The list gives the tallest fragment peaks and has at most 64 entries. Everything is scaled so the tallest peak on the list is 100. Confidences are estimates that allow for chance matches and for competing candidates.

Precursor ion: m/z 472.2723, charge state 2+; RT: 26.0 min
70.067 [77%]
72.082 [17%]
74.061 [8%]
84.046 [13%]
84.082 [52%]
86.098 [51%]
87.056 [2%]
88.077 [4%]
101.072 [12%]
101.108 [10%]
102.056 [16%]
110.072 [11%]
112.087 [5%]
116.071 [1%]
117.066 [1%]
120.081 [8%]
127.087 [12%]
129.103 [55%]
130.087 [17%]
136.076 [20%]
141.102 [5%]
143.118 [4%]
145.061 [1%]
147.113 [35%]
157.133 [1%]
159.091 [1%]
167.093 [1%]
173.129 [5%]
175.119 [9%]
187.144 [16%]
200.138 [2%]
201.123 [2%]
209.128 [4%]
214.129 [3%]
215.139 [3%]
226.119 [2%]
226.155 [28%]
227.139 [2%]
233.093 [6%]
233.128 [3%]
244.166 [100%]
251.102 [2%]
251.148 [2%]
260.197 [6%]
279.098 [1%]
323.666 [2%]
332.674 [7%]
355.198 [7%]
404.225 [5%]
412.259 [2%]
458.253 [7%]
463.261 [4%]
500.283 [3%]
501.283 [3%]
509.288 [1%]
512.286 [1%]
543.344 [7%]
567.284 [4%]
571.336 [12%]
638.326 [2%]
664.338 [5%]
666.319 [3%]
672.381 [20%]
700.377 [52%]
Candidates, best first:
1. [Carbamidomethyl]-RPFLEPK	0.80
2. other	0.20
Peak labels:
70.067 [77%] "immonium P"
72.082 [17%] "n/a"
74.061 [8%] "n/a"
84.046 [13%] "immonium E-H2O"
84.082 [52%] "immonium K-NH3"
86.098 [51%] "immonium L/I"
87.056 [2%] "n/a"
88.077 [4%] "n/a"
101.072 [12%] "n/a"
101.108 [10%] "immonium K"
102.056 [16%] "immonium E"
110.072 [11%] "n/a"
112.087 [5%] "immonium R-NH3"
116.071 [1%] "n/a"
117.066 [1%] "n/a"
120.081 [8%] "immonium F"
127.087 [12%] "n/a"
129.103 [55%] "y1-H2O"
130.087 [17%] "y1-NH3"
136.076 [20%] "n/a"
141.102 [5%] "n/a"
143.118 [4%] "n/a"
145.061 [1%] "n/a"
147.113 [35%] "y1"
157.133 [1%] "n/a"
159.091 [1%] "n/a"
167.093 [1%] "n/a"
173.129 [5%] "n/a"
175.119 [9%] "n/a"
187.144 [16%] "n/a"
200.138 [2%] "n/a"
201.123 [2%] "n/a"
209.128 [4%] "n/a"
214.129 [3%] "b1"
215.139 [3%] "n/a"
226.119 [2%] "n/a"
226.155 [28%] "y2-H2O"
227.139 [2%] "y2-NH3"
233.093 [6%] "n/a"
233.128 [3%] "n/a"
244.166 [100%] "y2"
251.102 [2%] "n/a"
251.148 [2%] "n/a"
260.197 [6%] "n/a"
279.098 [1%] "n/a"
323.666 [2%] "n/a"
332.674 [7%] "n/a"
355.198 [7%] "y3-H2O"
404.225 [5%] "n/a"
412.259 [2%] "n/a"
458.253 [7%] "b3"
463.261 [4%] "parent-H2O²⁺"
500.283 [3%] "n/a"
501.283 [3%] "n/a"
509.288 [1%] "n/a"
512.286 [1%] "n/a"
543.344 [7%] "a4"
567.284 [4%] "n/a"
571.336 [12%] "b4"
638.326 [2%] "n/a"
664.338 [5%] "n/a"
666.319 [3%] "n/a"
672.381 [20%] "a5"
700.377 [52%] "b5"

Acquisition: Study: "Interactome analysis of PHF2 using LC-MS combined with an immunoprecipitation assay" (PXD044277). The sample was prepared from Homo sapiens. Recorded for this sample: strain: HepG2; material: cells; genotype: overexpression of Flag/SBP-tagged PHF2; extract: anti-Flag affinity pull-down; treatment: bait: Flag/SBP-PHF2. Protease used: trypsin. Fragmentation: HCD; instrument: Q Exactive.